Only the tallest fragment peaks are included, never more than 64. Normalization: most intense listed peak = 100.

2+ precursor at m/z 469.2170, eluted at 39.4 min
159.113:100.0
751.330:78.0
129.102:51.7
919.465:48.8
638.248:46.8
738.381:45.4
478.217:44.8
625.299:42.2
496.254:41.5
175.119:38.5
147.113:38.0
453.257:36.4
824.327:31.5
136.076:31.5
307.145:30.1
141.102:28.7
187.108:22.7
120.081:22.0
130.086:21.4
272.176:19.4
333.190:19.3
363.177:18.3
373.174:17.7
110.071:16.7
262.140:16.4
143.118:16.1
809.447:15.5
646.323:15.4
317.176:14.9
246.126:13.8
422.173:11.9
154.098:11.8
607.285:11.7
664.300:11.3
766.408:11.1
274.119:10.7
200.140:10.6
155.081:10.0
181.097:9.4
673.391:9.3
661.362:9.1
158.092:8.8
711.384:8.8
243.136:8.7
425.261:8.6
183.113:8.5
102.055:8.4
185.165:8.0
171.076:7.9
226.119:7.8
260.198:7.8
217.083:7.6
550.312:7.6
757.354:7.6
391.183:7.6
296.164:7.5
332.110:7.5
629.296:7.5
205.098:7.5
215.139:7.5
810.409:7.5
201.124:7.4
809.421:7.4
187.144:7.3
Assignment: SVSWSEDK 99%
Modified residues: none | Theoretical neutral mass: 936.4189 Da | Share of listed intensity explained: 33% | Bonds covered: 6 of 7 | Protein: Uncharacterized protein (g.11471, A0A1B6EPI9) | Position in protein: 114-121
Fragment annotation: 147.113 y1 | 262.140 y2 | 391.183 y3 | 478.217 y4 | 664.300 y5 | 751.330 y6 | 187.108 b2 | 129.102 y1-H2O | 130.086 y1-NH3 | 373.174 y3-H2O | 159.113 a2 | 332.110 int(SED) | 102.055 immonium E

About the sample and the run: Conditions of this sample: organism: Cuerna striata; material: spermatostyles (pooled from several males); extract: SDS-PAGE gel slice, in-gel tryptic digest; fraction: gel slice 2. The sample was digested using trypsin. Analysis was carried out on Orbitrap Fusion Lumos.